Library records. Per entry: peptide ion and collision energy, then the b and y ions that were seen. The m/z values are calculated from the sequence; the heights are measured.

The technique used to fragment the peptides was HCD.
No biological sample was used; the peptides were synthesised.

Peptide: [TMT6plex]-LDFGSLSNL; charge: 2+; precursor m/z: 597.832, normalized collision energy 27
132.102 90 y1
246.145 360 y2
333.177 170 y3
458.281 110 b2
605.350 90 b3
662.371 250 b4
749.403 999 b5
862.487 669 b6
949.519 599 b7
1063.562 170 b8

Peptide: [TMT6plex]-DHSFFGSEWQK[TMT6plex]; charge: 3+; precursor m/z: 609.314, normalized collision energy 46
241.632 709 b2^2+
285.148 609 b3^2+
345.197 959 b1
358.682 130 b4^2+
376.276 999 y1
432.216 20 b5^2+
460.727 30 b6^2+
482.256 929 b2
504.334 629 y2
569.288 889 b3
690.414 210 y3
716.357 260 b4
819.456 30 y4
863.425 60 b5
906.488 20 y5
920.446 60 b6
963.510 30 y6
1007.478 20 b7

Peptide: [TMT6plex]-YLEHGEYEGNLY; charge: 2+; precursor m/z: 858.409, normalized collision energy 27
295.165 20 y2
393.234 10 b1
479.745 120 b6^2+
506.318 20 b2
561.277 120 b7^2+
625.798 270 b8^2+
635.360 80 b3
654.309 200 b9^2+
711.330 999 b10^2+
758.336 20 y6
767.872 579 b11^2+
772.419 110 b4
829.441 30 b5
958.483 110 b6
1081.458 10 y9
1121.547 60 b7
1250.589 50 b8
1307.611 30 b9
1421.653 20 b10

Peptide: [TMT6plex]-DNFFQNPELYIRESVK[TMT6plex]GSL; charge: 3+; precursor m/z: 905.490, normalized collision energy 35
345.197 808 b1
459.240 471 b2
606.308 977 b3
609.374 135 y9^2+
633.413 393 y4
690.906 146 y10^2+
732.482 135 y5
747.448 999 y11^2+
753.377 719 b4
819.514 303 y6
860.496 651 y13^2+
881.435 831 b5
883.957 157 b12^2+
917.517 303 y14^2+
948.556 382 y7
981.547 258 y15^2+
995.478 943 b6
1055.081 483 y16^2+
1128.615 292 y17^2+
1185.636 449 y18^2+
1221.574 427 b8

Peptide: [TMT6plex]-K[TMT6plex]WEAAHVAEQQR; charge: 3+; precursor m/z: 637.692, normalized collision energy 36
175.119 609 y1
294.218 140 b1^2+
303.178 70 y2
387.257 90 b2^2+
431.236 210 y3
434.225 160 y7^2+
451.779 659 b3^2+
487.297 450 b4^2+
522.816 679 b5^2+
560.279 90 y4
587.428 100 b1
591.345 999 b6^2+
631.316 739 y5
640.879 430 b7^2+
676.398 170 b8^2+
730.384 569 y6
740.919 220 b9^2+
804.949 110 b10^2+
867.443 330 y7
868.978 130 b11^2+
902.550 70 b3
938.480 200 y8
973.587 140 b4
1009.517 200 y9
1044.624 210 b5

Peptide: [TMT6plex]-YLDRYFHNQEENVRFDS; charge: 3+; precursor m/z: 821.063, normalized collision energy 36
221.077 67 y2
389.226 466 b4^2+
393.234 400 b1
470.758 67 b5^2+
506.318 266 b2
524.246 133 y4
544.292 133 b6^2+
612.822 599 b7^2+
621.345 999 b3
623.315 200 y5
669.843 599 b8^2+
687.805 200 y11^2+
733.873 400 b9^2+
737.358 400 y6
777.446 133 b4
798.394 599 b10^2+
862.915 466 b11^2+
866.400 400 y7
919.937 932 b12^2+
920.922 599 y14^2+
969.471 266 b13^2+
995.443 200 y8
1034.977 133 y16^2+
1087.577 133 b6
1123.501 266 y9
1237.544 400 y10
1374.603 133 y11

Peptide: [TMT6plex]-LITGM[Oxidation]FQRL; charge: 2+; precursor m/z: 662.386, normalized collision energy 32
132.102 11 y1
288.203 53 y2
343.254 999 b1
416.262 32 y3
456.338 400 b2
557.386 168 b3
563.330 84 y4
596.839 315 b8^2+
614.407 179 b4
761.443 242 b5
767.387 63 y6
868.435 147 y7
908.511 84 b6
981.519 168 y8
1036.570 42 b7

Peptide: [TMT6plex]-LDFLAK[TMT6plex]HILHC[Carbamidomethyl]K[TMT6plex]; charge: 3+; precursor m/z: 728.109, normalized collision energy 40
337.186 130 y3^2+
343.254 390 b1
376.276 999 y1
393.728 40 y4^2+
458.281 779 b2
536.306 789 y2
573.868 450 b6^2+
605.350 280 b3
642.397 779 b7^2+
673.365 659 y3
697.429 130 y7^2+
698.939 280 b8^2+
718.434 350 b4
732.947 50 y8^2+
755.482 210 b9^2+
786.449 629 y4
789.471 290 b5
824.011 80 b10^2+
863.024 80 y10^2+
899.533 320 y5
1036.592 250 y6
1146.729 130 b6
1509.956 50 b9

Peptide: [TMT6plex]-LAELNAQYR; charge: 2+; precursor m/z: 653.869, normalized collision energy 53
175.119 619 y1
338.182 90 y2
343.254 569 b1
414.291 539 b2
466.241 30 y3
537.278 40 y4
543.334 999 b3
651.321 20 y5
656.418 200 b4
764.405 40 y6
770.461 160 b5
964.485 30 y8

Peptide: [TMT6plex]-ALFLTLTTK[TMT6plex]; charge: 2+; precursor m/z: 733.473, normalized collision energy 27
301.207 619 b1
376.276 370 y1
414.291 829 b2
477.323 470 y2
561.360 779 b3
578.371 729 y3
674.444 879 b4
691.455 519 y4
775.492 539 b5
792.503 999 y5
888.576 340 b6
905.587 599 y6
989.623 300 b7
1052.655 569 y7
1165.739 380 y8

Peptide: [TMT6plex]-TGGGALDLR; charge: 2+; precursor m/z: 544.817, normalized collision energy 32
175.119 119 y1
288.203 999 y2
331.218 30 b1
573.319 45 b5
686.403 45 b6
758.416 30 y8
801.430 805 b7
914.514 30 b8

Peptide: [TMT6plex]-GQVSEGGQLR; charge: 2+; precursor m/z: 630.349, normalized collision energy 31
175.119 729 y1
287.192 220 b1
288.203 90 y2
415.250 410 b2
416.262 40 y3
473.283 40 y4
514.319 450 b3
530.305 949 y5
601.351 340 b4
659.347 110 y6
730.393 999 b5
746.379 470 y7
787.415 260 b6
844.436 260 b7
845.448 330 y8
972.495 849 b8
973.506 320 y9
1085.579 539 b9

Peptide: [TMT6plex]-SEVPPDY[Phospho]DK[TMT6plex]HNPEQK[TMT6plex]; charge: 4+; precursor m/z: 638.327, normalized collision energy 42
317.202 80 b1
365.718 130 y4^2+
376.276 320 y1
446.245 869 b2
504.334 430 y2
545.313 999 b3
569.611 30 b10^3+
607.626 100 b11^3+
633.377 190 y3
642.366 40 b4
669.898 30 y7^2+
730.430 569 y4
785.384 110 b9^2+
844.473 60 y5
848.927 30 y9^2+
854.446 100 b6
910.935 30 b11^2+
1212.502 50 b8

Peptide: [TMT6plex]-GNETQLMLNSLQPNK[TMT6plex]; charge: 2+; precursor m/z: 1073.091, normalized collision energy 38
287.192 60 b1
376.276 270 y1
401.235 100 b2
490.319 80 y2
530.277 210 b3
587.371 999 y3
631.325 170 b4
759.383 430 b5
828.514 50 y5
872.468 390 b6
915.546 60 y6
1003.508 280 b7
1029.589 50 y7
1116.592 120 b8
1142.673 30 y8
1230.635 100 b9
1273.714 40 y9
1317.667 60 b10
1386.798 30 y10
1430.751 30 b11
1558.810 40 b12